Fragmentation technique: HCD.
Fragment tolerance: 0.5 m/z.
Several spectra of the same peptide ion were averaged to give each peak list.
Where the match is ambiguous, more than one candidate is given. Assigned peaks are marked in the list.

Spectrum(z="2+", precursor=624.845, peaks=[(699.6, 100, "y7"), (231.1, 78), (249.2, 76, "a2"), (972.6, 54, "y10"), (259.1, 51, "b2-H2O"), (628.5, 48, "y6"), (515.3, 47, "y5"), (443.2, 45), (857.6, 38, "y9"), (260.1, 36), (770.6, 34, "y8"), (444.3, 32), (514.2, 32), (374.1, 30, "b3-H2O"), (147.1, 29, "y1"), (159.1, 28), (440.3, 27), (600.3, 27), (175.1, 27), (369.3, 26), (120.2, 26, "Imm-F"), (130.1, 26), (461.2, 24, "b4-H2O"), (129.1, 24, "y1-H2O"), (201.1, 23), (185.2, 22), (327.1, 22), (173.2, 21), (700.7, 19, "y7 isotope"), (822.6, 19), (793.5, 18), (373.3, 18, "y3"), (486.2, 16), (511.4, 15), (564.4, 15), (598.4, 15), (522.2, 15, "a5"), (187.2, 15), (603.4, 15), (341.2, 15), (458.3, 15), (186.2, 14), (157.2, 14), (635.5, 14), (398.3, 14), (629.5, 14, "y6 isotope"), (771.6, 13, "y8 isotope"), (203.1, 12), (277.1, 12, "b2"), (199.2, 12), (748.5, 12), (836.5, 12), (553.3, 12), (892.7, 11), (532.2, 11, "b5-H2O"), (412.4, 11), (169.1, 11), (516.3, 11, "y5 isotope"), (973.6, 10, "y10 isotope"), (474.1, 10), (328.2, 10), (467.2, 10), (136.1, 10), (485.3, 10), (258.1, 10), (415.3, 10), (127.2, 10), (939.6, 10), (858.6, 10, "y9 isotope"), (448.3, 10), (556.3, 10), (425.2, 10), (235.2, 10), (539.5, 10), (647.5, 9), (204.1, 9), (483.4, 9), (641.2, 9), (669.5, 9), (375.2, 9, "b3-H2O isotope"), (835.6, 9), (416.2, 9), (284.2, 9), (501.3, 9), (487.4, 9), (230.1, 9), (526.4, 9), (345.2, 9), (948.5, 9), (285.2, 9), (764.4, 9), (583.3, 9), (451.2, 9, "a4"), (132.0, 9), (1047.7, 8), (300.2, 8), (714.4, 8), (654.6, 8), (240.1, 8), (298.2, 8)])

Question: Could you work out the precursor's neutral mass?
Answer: 1247.675 Da [(m/z − 1.00728) × 2].

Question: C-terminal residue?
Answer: Lysine, i.e. K.

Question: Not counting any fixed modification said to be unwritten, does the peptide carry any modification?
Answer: The answer is no.

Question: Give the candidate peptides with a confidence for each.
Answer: EFDSAALAALLK
Certainty: 0.99
Runners-up: -

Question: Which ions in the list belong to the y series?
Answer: y1, y3, y5, y6, y7, y8, y9 and y10.